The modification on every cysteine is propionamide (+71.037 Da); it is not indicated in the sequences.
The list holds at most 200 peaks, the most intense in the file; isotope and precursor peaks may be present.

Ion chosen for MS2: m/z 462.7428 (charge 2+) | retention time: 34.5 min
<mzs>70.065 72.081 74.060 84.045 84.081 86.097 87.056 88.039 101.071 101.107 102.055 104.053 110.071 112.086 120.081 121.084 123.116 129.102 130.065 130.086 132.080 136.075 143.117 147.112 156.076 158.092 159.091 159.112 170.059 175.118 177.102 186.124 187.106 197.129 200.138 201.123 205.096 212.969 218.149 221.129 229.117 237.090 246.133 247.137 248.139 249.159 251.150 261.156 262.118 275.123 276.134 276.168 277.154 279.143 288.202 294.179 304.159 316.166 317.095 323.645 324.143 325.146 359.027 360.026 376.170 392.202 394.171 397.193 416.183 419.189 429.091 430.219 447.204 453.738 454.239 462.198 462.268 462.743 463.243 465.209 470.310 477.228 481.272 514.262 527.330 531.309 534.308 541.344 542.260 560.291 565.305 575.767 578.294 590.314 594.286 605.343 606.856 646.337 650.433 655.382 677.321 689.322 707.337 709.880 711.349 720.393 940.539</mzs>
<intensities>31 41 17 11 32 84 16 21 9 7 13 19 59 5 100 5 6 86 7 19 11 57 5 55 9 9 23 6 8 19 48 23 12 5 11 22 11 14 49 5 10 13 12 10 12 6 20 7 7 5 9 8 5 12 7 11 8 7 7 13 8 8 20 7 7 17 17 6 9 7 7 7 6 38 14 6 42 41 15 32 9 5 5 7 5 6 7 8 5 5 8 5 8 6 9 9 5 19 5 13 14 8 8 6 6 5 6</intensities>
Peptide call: [Formyl]-LHDALEAK
Confidence: probable, 90%
Mods: formylation on the N-terminus | Calculated mass: 923.4712 Da | Precursor error: -0.2 ppm | Backbone bonds with an ion: 7 of 7 | Neutral mass: 923.471 Da
Peak labels: 84.05 immonium E-H2O; 84.08 immonium K-NH3; 86.10 immonium L/I; 88.04 immonium D; 101.11 immonium K; 102.06 immonium E; 110.07 immonium H; 129.10 y_1-H2O; 130.09 y_1-NH3; 147.11 y_1; 200.14 y_2-H2O; 201.12 y_2-NH3; 218.15 y_2; 251.15 a_2; 279.14 b_2; 392.20 y_7 2+; 394.17 b_3; 447.20 b_4-H2O; 453.74 precursor-H2O 2+; 454.24 precursor-H2O 2+ isotope; 462.74 precursor 2+; 463.24 precursor 2+ isotope; 465.21 b_4; 531.31 y_5; 578.29 b_5; 646.34 y_6; 689.32 b_6-H2O; 707.34 b_6

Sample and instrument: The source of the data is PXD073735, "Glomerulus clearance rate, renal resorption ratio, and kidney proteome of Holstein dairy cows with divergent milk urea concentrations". Derived from Bos taurus. Conditions of this sample: strain: German Holstein; material: kidney cortex and medulla; medium: total mixed ration, 15% crude protein. Digestion was done with trypsin. MS/MS acquired on Q Exactive HF.